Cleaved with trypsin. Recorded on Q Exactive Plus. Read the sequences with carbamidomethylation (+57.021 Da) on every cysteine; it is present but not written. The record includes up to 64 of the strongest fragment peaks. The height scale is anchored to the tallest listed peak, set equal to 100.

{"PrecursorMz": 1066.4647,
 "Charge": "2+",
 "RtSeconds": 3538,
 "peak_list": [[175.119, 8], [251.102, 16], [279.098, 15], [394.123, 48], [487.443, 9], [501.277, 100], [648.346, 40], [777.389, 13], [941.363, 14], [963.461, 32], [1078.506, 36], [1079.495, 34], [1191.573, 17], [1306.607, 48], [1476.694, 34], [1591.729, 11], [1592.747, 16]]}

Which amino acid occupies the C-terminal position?
Residue: arginine (R).

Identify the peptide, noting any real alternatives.
DYDFDGLDLDWEFPTQR (99%)

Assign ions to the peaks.
501.28 y(4)+ | 1306.61 y(10)+ | 394.12 b(3)+ | 648.35 y(5)+ | 1078.51 y(8)+ | 1476.69 y(12)+ | 963.46 y(7)+ | 1191.57 y(9)+ | 251.10 a(2)+ | 279.10 b(2)+ | 941.36 b(8)+ | 777.39 y(6)+ | 1591.73 y(13)+ | 175.12 y(1)+